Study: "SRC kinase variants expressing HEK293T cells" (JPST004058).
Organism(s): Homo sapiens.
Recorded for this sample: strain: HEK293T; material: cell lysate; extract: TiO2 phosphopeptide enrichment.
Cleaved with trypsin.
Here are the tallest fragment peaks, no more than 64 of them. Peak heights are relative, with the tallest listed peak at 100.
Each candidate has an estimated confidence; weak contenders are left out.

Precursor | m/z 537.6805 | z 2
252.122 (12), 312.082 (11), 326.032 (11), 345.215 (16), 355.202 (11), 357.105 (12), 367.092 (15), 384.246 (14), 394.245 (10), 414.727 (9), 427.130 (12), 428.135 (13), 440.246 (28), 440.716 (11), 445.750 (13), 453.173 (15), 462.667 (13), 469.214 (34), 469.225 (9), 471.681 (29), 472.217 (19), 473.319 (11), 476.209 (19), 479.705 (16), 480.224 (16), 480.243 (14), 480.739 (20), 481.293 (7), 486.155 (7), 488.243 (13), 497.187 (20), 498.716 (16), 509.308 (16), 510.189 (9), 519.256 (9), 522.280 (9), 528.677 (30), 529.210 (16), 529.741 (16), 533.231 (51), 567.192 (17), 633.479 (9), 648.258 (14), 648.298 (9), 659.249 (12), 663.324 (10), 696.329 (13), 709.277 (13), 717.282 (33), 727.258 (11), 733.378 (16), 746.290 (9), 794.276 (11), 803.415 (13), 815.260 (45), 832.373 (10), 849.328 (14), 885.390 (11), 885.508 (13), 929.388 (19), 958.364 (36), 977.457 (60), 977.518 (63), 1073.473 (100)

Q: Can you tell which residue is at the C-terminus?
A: Arginine, symbol R.

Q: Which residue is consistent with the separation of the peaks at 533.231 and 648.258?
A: The peaks are 115.027 apart, matching aspartate (D) with residue mass 115.027.

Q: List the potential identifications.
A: QMS(ph)DGDGER 0.99

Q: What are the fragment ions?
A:
476.209	y4
528.677	precursor-H2O^2+
533.231	y5
648.258	y6
717.282	y7-H3PO4
815.260	y7

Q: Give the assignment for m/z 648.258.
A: The peak at m/z 648.258 is the ion y6, which here means the last 6 residues (DGDGER), charge 1+.

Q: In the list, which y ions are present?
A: y4, y5, y6 and y7.